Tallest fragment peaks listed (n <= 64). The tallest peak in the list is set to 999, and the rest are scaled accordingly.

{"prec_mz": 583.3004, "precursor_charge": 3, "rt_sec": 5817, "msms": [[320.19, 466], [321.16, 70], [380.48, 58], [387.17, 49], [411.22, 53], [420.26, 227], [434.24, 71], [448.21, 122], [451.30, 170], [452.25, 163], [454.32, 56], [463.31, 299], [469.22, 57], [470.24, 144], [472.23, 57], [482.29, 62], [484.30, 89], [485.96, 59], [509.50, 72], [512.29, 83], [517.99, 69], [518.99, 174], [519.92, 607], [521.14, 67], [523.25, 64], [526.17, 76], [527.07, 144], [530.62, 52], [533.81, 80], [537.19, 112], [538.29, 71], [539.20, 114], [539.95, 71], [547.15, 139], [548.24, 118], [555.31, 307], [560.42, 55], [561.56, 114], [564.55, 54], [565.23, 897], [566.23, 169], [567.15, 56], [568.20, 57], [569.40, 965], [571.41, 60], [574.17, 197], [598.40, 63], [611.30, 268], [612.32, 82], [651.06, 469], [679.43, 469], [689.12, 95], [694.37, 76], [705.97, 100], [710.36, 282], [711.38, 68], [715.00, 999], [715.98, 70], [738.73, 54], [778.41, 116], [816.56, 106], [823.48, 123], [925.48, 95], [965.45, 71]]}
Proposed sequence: (+304.21)-DEGTAFLVYGAPGF
Match confidence: probable
Competing matches: -
Chemical formula: C76[13C]7H119N15[15N]2O24 | Calculated monoisotopic mass: 1746.8789 Da | Intensity explained: 50% | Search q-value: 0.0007 | Protein match: Cholinesterase (BCHE, P06276) | Residues: 352-365 | Observed mass: 1746.879 Da | Order taken from the database: E2-A5, P12-F14
Marked peaks: y3 at 320.19, b1 at 420.26, y5 at 448.21, b7^2 at 519.92, b8^2 at 569.40, y6 at 611.30, y6+i at 612.32, b9^2 at 651.06, b10^2 at 679.43, b11-18^2 at 705.97, y7 at 710.36, y7+i at 711.38, b11^2 at 715.00, b5 at 778.41, y8 at 823.48, b6 at 925.48

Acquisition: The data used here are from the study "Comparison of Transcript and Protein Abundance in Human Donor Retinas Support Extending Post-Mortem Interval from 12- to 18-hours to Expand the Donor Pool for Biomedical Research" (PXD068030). Sampled organism(s): Homo sapiens. Recorded for this sample: material: retina (macular punch inferior to fovea); mixed in multiplex: post-mortem interval 12 h and 18 h, 7 donors; fraction: high pH fraction 23% acetonitrile. The proteins underwent trypsin digestion. Peptides were fragmented with CID and the spectra were recorded on Orbitrap Eclipse. Fragment tolerance: 0.5 m/z.